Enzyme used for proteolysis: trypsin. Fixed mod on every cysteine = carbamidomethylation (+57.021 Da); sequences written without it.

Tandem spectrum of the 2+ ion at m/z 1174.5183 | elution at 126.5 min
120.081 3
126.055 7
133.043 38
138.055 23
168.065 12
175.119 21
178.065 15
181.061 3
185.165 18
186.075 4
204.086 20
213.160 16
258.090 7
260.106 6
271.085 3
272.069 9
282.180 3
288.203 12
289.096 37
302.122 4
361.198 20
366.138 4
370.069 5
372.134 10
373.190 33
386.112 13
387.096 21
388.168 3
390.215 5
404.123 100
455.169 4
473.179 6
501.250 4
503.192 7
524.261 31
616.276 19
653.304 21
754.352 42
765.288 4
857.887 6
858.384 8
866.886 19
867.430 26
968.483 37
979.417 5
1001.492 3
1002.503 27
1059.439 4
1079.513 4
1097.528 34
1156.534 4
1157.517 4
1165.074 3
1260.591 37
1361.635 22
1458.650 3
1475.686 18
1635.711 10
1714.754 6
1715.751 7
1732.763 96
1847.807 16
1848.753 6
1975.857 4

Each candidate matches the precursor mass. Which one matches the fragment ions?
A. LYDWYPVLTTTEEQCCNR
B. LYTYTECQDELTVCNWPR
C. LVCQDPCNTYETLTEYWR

LVCQDPCNTYETLTEYWR, labeled C. How many b and y ions does each candidate match? 1 for A, 2 for B and 19 for C.

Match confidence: 0.99
Fragment annotation: 133.043 (C(cam) immonium), 175.119 (y1), 185.165 (a2), 213.160 (b2), 258.090 (internal PC), 260.106 (internal VC), 289.096 (internal CQ), 361.198 (y2), 372.134 (internal PCN), 373.190 (b3), 388.168 (internal VCQ), 404.123 (internal CQD), 473.179 (internal PCNT), 501.250 (b4), 503.192 (internal VCQD), 524.261 (y3), 616.276 (b5), 653.304 (y4), 754.352 (y5), 765.288 (internal PCNTYE), 857.887 (y13-H2O²⁺), 858.384 (y13-H2O²⁺ isotope), 866.886 (y13²⁺), 867.430 (y6), 968.483 (y7), 979.417 (y15-H2O²⁺), 1059.439 (y16-H2O²⁺), 1079.513 (y8-H2O), 1097.528 (y8), 1260.591 (y9), 1361.635 (y10), 1458.650 (y11-NH3), 1475.686 (y11), 1635.711 (y12), 1714.754 (y13-H2O), 1715.751 (y13-NH3), 1732.763 (y13), 1975.857 (y15)